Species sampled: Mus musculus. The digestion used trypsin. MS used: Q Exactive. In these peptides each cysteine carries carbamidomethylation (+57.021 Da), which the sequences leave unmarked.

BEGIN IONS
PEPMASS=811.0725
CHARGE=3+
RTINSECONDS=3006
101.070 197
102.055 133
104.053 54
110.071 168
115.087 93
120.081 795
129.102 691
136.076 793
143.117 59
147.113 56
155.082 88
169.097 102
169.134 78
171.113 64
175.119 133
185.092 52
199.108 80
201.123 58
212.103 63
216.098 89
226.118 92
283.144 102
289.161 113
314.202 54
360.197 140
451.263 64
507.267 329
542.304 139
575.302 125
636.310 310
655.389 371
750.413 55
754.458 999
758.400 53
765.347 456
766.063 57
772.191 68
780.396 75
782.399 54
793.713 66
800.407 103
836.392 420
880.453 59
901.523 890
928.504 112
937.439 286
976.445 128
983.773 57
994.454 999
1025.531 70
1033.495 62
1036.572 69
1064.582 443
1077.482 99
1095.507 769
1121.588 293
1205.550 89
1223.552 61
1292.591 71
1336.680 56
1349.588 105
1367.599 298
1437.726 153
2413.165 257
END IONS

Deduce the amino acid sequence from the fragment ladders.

The 3+ precursor at m/z 811.0725 corresponds to a neutral mass of 2430.196 Da.

y ions, from the C-terminus, starting at water plus a proton (19.018):
y1 175.119: +156.101 = R
y2 289.161: +114.042 = N
y3 360.197: +71.036 = A
y4 507.267: +147.070 = F
y5 636.310: +129.043 = E
y6 765.347: +129.037 = E
y7 836.392: +71.045 = A
y8 937.439: +101.047 = T
y9 994.454: +57.015 = G
y10 1095.507: +101.053 = T
y11 1223.552: +128.045 = Q
y13 1367.599: +144.047 = a gap (could be G + S, in either order)
Gap from the last y ion to MH+: 1063.60 = a gap, not read here

b-ion ladder, read starting at the N-terminus, from a single proton (1.007):
b? 542.304: +541.297 = a gap, not read here
b? 655.389: +113.085 = L/I
b? 754.458: +99.069 = V
b? 901.523: +147.065 = F
b? 1064.582: +163.059 = Y
b? 1121.588: +57.006 = G
b? 1336.680: +215.092 = a gap (could be N + T, or Q + S, in either order)
b? 1437.726: +101.046 = T

Joining the ladders at b 1121.588 and y 1223.552: 87.07 = S

Together the steps give <gap 541.297>LVFYGSQTGTAEEFANR, with each open stretch written as its mass. Each L may be isoleucine.

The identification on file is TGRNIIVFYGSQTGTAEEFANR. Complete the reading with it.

541.297: TGRNI, 541.297 by calculation
Calculated mass 2430.193 Da; observed 2430.196 Da.

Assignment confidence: very high, 99%
Matched peaks:
* 175.119 = y(1)
* 289.161 = y(2)
* 360.197 = y(3)
* 507.267 = y(4)
* 636.310 = y(5)
* 765.347 = y(6)
* 836.392 = y(7)
* 937.439 = y(8)
* 994.454 = y(9)
* 1095.507 = y(10)
* 1223.552 = y(11)
* 1367.599 = y(13)
* 542.304 = b(5)
* 655.389 = b(6)
* 754.458 = b(7)
* 901.523 = b(8)
* 451.263 = b(8)(2+)
* 1064.582 = b(9)
* 1121.588 = b(10)
* 1336.680 = b(12)
* 1437.726 = b(13)
* 976.445 = y(9)-H2O
* 1077.482 = y(10)-H2O
* 1205.550 = y(11)-H2O
* 1292.591 = y(12)-H2O
* 1349.588 = y(13)-H2O
* 216.098 = internal SQ
* 101.070 = imm Q
* 102.055 = imm E
* 120.081 = imm F
* 136.076 = imm Y